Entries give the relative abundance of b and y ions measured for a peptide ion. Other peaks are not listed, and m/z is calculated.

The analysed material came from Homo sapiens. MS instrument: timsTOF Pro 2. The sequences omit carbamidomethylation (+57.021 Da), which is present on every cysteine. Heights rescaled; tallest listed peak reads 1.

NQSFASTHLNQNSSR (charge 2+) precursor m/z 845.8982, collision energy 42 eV
243.109 = 0.73 (b_2)
330.141 = 0.52 (b_3)
349.183 = 0.69 (y_3)
463.226 = 0.39 (y_4)
477.209 = 0.39 (b_4)
548.246 = 1.00 (b_5)
591.284 = 0.26 (y_5)
635.278 = 0.29 (b_6)
705.327 = 0.29 (y_6)
818.411 = 0.21 (y_7)
873.385 = 0.64 (b_8)
955.470 = 0.41 (y_8)
986.469 = 0.24 (b_9)
1056.518 = 0.10 (y_9)
1100.512 = 0.42 (b_10)
1143.550 = 0.38 (y_10)
1214.587 = 0.34 (y_11)
1361.656 = 0.36 (y_12)
1448.688 = 0.11 (y_13)

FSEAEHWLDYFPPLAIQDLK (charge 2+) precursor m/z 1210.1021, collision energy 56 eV
260.197 = 0.68 (y_2)
375.224 = 0.62 (y_3)
503.282 = 0.59 (y_4)
616.366 = 0.42 (y_5)
687.404 = 0.47 (y_6)
701.289 = 0.32 (b_6)
800.488 = 0.44 (y_7)
887.368 = 0.67 (b_7)
897.540 = 0.13 (y_8)
994.593 = 1.00 (y_9)
1000.452 = 0.27 (b_8)
1115.479 = 0.34 (b_9)
1141.662 = 0.52 (y_10)
1278.543 = 0.36 (b_10)
1304.725 = 0.32 (y_11)
1419.752 = 0.21 (y_12)
1425.611 = 0.18 (b_11)
1522.664 = 0.17 (b_12)
1532.836 = 0.38 (y_13)

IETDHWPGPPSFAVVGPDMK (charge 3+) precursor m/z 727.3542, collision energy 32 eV
278.153 = 0.55 (y_2)
468.714 = 0.50 (b_8(2+))
490.233 = 0.37 (y_4)
517.241 = 0.10 (b_9(2+))
547.254 = 0.73 (y_5)
574.294 = 1.00 (y_11(2+))
596.267 = 0.39 (b_5)
622.821 = 0.61 (y_12(2+))
646.323 = 0.67 (y_6)
682.817 = 0.33 (b_12(2+))
745.391 = 0.39 (y_7)
816.428 = 0.46 (y_8)
817.404 = 0.49 (b_15(2+))
936.421 = 0.29 (b_8)
963.497 = 0.44 (y_9)
969.464 = 0.98 (y_18(2+))
1033.986 = 0.78 (y_19(2+))
1147.582 = 0.34 (y_11)